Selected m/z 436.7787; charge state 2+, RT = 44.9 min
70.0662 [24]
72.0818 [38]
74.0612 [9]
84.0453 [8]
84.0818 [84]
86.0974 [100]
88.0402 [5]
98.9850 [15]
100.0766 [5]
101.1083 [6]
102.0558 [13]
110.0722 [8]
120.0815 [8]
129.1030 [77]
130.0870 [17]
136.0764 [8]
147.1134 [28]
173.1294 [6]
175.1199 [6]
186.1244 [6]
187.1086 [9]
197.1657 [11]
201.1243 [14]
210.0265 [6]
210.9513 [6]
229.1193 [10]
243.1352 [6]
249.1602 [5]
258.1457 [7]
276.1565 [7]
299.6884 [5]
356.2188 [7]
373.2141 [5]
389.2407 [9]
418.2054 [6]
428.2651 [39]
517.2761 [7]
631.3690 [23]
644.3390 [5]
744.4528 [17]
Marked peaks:
ion	m/z
imm. E-H2O	84.0453
imm. K-NH3	84.0818
imm. L/I	86.0974
a1	101.1083
imm. E	102.0558
y1-H2O	129.1030
y1-NH3	130.0870
y1	147.1134
y2-H2O	258.1457
y2	276.1565
internal-LLE	356.2188
y3	389.2407
prec-NH3++	428.2651
y5	631.3690
y6	744.4528
Candidate peptides:
- KLLEIEK	probable, 90%
PTMs: none | Formula: C40H73N9O12 | Theoretical neutral mass: 871.5379 Da | Share of listed intensity explained: 66% | Bonds covered: 5 of 6 | Observed mass: 871.543 Da | Order not fixed by the main ion series: L3-E4

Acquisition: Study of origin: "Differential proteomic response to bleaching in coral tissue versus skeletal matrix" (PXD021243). Conditions of this sample: organism: Montipora capitata; material: skeletal matrix; treatment: non-bleached. The sample was digested using trypsin. Spectra were recorded on Q Exactive using HCD fragmentation.